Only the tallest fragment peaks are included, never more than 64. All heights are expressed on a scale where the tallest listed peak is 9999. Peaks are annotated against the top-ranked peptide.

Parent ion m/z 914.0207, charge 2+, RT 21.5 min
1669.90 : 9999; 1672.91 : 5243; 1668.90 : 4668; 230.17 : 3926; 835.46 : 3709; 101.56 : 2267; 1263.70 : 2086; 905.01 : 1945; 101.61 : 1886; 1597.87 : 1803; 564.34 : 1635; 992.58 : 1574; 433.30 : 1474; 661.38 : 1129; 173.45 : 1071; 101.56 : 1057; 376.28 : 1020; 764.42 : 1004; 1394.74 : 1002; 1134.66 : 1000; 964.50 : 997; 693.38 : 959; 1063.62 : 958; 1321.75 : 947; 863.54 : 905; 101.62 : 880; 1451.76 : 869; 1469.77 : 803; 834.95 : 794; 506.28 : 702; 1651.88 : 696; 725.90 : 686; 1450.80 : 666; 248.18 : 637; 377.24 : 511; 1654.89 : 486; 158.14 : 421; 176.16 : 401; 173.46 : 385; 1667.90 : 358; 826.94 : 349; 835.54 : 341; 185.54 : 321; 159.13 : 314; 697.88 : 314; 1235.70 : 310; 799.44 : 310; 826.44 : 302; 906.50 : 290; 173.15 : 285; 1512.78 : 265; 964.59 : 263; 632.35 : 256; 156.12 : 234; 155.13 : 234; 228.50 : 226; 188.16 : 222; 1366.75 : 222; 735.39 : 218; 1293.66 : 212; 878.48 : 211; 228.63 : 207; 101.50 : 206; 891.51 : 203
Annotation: {"376.28": "y_1 +K[+229.1629]", "433.30": "y_2 +G", "564.34": "y_3 +M", "693.38": "y_4 +E", "764.42": "y_5 +A", "835.46": "y_6 +A", "964.50": "y_7 +E", "1321.75": "y_8 +K[+229.1629]", "661.38": "y_8^2", "1450.80": "y_9 +E", "725.90": "y_9^2", "377.24": "b_1 +[+229.1629]-F", "506.28": "b_2 +E", "863.54": "b_3 +K[+229.1629]", "992.58": "b_4 +E", "1063.62": "b_5 +A", "1134.66": "b_6 +A", "1263.70": "b_7 +E", "632.35": "b_7^2", "1394.74": "b_8 +M", "697.88": "b_8^2", "1451.76": "b_9 +G", "835.54": "a_3", "964.59": "a_4", "1235.70": "a_7", "1366.75": "a_8", "905.01": "p-18^2", "230.17": "intact tag"}
Assignment: [+229.1629]-FEK[+229.1629]EAAEMGK[+229.1629]
Match confidence: 99%
PTMs: a TMT 6/10/11-plex tag on the N-terminus, a TMT 6/10/11-plex tag on K3 and a TMT 6/10/11-plex tag on K10 | Elemental formula: C73[13C]12H138N15[15N]3O23S | Precursor mass error: +2.8 ppm | Explained intensity: 45% | Cleavages seen: 9 of 9 | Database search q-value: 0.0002 | Precursor neutral mass: 1826.027 Da | Order not shown by the fragments: none

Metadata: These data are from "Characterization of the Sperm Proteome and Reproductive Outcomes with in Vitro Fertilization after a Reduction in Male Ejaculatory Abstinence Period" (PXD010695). The sample comes from Homo sapiens. The sample: material: sperm from semen; clinical group: normal. The proteins underwent trypsin digestion. Acquisition: HCD on Orbitrap Fusion.